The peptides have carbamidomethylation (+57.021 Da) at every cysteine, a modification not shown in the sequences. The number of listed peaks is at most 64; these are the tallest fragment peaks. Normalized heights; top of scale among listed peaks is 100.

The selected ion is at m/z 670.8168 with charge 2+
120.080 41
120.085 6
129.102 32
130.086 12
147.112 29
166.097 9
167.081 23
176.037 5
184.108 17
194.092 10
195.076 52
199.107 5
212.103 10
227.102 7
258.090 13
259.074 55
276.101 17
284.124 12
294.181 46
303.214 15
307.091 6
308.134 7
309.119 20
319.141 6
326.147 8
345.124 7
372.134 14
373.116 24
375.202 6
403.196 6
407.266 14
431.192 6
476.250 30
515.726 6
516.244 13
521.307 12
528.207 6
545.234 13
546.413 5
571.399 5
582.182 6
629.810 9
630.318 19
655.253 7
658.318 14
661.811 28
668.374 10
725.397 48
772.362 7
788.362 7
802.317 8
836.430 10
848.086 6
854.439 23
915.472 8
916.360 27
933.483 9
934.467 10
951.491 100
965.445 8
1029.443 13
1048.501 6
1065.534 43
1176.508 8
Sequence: QM[Oxidation]NPEGFNLFK
Posterior probability: 99%
Modifications: oxidation on M2
Calculated mass: 1339.6231 Da
Share of listed intensity explained: 73%
Backbone bonds with an ion: 9 of 10
Protein's organism: Flavobacterium johnsoniae
Measured neutral mass: 1339.619 Da
Residues the ladder does not order: Q1-M2
Explained peaks:
y1 +K	147.11
y2 +F	294.18
y3 +L	407.27
y4 +N	521.31
y5 +F	668.37
y6 +G	725.40
y7 +E	854.44
y8 +P	951.49
y8(2+)	476.25
y9 +N	1065.53
b2 +QM[Oxidation]	276.10
y1-H2O	129.10
y1-NH3	130.09
y7-H2O	836.43
y8-H2O	933.48
y8-NH3	934.47
y9-NH3	1048.50
b2-CH4SO	212.10
b2-H2O	258.09
b2-NH3	259.07
b3-CH4SO	326.15
b3-H2O	372.13
b3-NH3	373.12
b6-H2O	655.25
b7-H2O	802.32
b8-H2O	916.36
b9-H2O	1029.44
b10-H2O	1176.51
precursor-H2O(2+)	661.81
PE-CO internal	199.11
PE internal	227.10
PEG internal	284.12
GFN internal	319.14
FNL internal	375.20
PEGF internal	431.19
PEGFN internal	545.23
PEGFNL internal	658.32
immonium F	120.08

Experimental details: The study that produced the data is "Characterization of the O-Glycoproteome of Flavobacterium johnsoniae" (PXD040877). The sample is from Flavobacterium johnsoniae UW101. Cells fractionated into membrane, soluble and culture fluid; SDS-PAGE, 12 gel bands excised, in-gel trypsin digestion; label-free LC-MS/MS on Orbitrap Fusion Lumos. Recorded for this sample: strain: UW101; extract: SDS-PAGE gel bands, trypsin digest. The protein sample was treated with trypsin for digestion. Spectra were acquired on Orbitrap Fusion Lumos.